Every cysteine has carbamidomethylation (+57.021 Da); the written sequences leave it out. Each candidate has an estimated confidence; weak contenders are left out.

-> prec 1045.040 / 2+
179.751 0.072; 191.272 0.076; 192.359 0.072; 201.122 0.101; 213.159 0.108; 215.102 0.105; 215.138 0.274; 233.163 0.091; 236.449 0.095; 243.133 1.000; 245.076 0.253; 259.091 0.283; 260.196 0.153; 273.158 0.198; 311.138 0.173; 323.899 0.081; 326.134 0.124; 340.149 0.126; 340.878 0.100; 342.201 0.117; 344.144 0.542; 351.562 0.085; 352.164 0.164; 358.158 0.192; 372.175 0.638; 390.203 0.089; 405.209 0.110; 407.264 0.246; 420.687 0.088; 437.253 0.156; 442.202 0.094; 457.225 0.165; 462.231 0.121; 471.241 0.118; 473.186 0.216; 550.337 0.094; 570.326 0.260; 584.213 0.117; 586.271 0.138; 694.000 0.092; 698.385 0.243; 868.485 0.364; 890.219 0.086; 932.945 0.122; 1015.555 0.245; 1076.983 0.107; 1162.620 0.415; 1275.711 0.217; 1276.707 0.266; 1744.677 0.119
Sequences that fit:
1) IEEVDEVIFFGLQYFIK: confident, 99%
Monoisotopic mass: 2088.0819 Da; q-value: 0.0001; Protein's organism: Flavobacterium johnsoniae; Measured neutral mass: 2088.065 Da; Order not fixed by the main ion series: I1-E2, E6-V7, G11-L12, I16-K17
Peak assignments:
179.751 0.072 [unassigned]; 191.272 0.076 [unassigned]; 192.359 0.072 [unassigned]; 201.122 0.101 [unassigned]; 213.159 0.108 [int(VI)]; 215.102 0.105 [int(VD)]; 215.138 0.274 [a2]; 233.163 0.091 [unassigned]; 236.449 0.095 [unassigned]; 243.133 1.000 [b2]; 245.076 0.253 [int(DE)]; 259.091 0.283 [int(EE)]; 260.196 0.153 [y2]; 273.158 0.198 [unassigned]; 311.138 0.173 [int(YF)]; 323.899 0.081 [unassigned]; 326.134 0.124 [int(EVD-H2O)]; 340.149 0.126 [int(EEV-H2O)]; 340.878 0.100 [unassigned]; 342.201 0.117 [int(EVI)]; 344.144 0.542 [int(EVD)]; 351.562 0.085 [unassigned]; 352.164 0.164 [int(FFG)]; 358.158 0.192 [int(EEV)]; 372.175 0.638 [b3]; 390.203 0.089 [unassigned]; 405.209 0.110 [int(LQY)]; 407.264 0.246 [y3]; 420.687 0.088 [unassigned]; 437.253 0.156 [unassigned]; 442.202 0.094 [unassigned]; 457.225 0.165 [int(DEVI)]; 462.231 0.121 [int(GLQY)]; 471.241 0.118 [b4]; 473.186 0.216 [int(EEVD)]; 550.337 0.094 [unassigned]; 570.326 0.260 [y4]; 584.213 0.117 [unassigned]; 586.271 0.138 [b5]; 694.000 0.092 [unassigned]; 698.385 0.243 [y5]; 868.485 0.364 [y7]; 890.219 0.086 [unassigned]; 932.945 0.122 [unassigned]; 1015.555 0.245 [y8]; 1076.983 0.107 [unassigned]; 1162.620 0.415 [y9]; 1275.711 0.217 [y10]; 1276.707 0.266 [y10 13C]; 1744.677 0.119 [unassigned]

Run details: Species: Flavobacterium johnsoniae UW101. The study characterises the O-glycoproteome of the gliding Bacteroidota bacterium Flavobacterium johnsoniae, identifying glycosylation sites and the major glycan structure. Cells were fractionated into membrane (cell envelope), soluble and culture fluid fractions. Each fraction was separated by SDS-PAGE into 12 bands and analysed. Sample details: strain: UW101; material: soluble fraction; extract: SDS-PAGE gel bands, trypsin digest. The protease here was trypsin. These spectra were measured on Orbitrap Fusion Lumos.